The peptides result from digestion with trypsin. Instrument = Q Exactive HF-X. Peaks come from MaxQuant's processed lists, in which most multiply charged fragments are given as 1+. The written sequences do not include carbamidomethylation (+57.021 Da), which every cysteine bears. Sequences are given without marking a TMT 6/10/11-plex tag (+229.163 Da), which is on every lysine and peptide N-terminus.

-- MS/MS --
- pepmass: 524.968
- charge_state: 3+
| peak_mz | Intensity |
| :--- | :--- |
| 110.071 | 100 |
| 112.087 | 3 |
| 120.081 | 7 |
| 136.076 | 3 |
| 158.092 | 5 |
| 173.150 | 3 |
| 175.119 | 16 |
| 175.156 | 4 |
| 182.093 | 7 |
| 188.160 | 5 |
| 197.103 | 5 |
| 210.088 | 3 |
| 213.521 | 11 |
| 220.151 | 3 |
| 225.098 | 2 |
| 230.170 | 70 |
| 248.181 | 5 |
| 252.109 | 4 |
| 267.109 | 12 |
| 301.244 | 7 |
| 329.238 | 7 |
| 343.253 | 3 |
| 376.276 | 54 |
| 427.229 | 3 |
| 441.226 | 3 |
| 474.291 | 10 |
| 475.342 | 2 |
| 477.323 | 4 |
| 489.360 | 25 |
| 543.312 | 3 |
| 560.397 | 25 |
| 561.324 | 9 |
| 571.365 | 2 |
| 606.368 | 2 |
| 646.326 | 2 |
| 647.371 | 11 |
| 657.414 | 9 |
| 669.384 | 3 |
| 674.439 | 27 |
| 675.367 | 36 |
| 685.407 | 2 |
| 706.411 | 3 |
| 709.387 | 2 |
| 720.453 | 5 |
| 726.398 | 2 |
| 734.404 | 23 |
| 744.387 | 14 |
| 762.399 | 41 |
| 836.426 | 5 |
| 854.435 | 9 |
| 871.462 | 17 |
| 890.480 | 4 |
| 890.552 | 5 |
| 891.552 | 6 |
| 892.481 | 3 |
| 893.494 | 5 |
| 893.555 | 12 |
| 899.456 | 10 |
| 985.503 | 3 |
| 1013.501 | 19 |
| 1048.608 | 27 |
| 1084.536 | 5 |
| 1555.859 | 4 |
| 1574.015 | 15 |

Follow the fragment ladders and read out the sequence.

The precursor has m/z 524.968 and charge 3+, which gives a neutral mass of 1571.882 Da.

The y series is read from the C-terminus and starts from water plus a proton (19.018):
y1 376.276: +357.258 = K(+229.16)
y2 489.360: +113.084 = L/I
y3 560.397: +71.037 = A
y4 674.439: +114.042 = N
Between the last y ion and the whole peptide (MH+): 898.45 = residues left unassigned

b ions in order from the N-terminus, measured from a proton (1.007):
b2 474.291: +473.284 = a mass that would fit F + P, or L/I + M, after taking off the terminal +229.16
b3 561.324: +87.033 = S
b4 675.367: +114.043 = N
b5 762.399: +87.032 = S
b6 899.456: +137.057 = H
b7 1013.501: +114.045 = N
b8 1084.536: +71.035 = A
Whole peptide (MH+, less water) minus the last b ion: 470.34 = a mass that would fit K(+229.16) + L/I

Combined: <473.284>SNSHNALK. These steps give only the mass of each gap. Read L as L or I.

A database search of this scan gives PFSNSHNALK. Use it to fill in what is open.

(+229.16)-PF accounts for the 473.284 gap (calc. 473.284).
Its calculated mass is 1571.883 Da, and the precursor gives 1571.882.

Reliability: near certain
Fragment annotation:
110.071 → immonium H
230.170 → intact tag
376.276 → y1
762.399 → b5
675.367 → b4
674.439 → y4
560.397 → y3
489.360 → y2
734.404 → a5
1013.501 → b7
871.462 → a6
744.387 → b5-H2O
647.371 → a4
899.456 → b6
474.291 → b2
561.324 → b3
657.414 → y4-NH3
120.081 → immonium F
1084.536 → b8
197.103 → internal SH-CO
252.109 → internal HN
441.226 → b6-H2O²⁺
985.503 → a7
543.312 → b3-H2O
225.098 → internal SH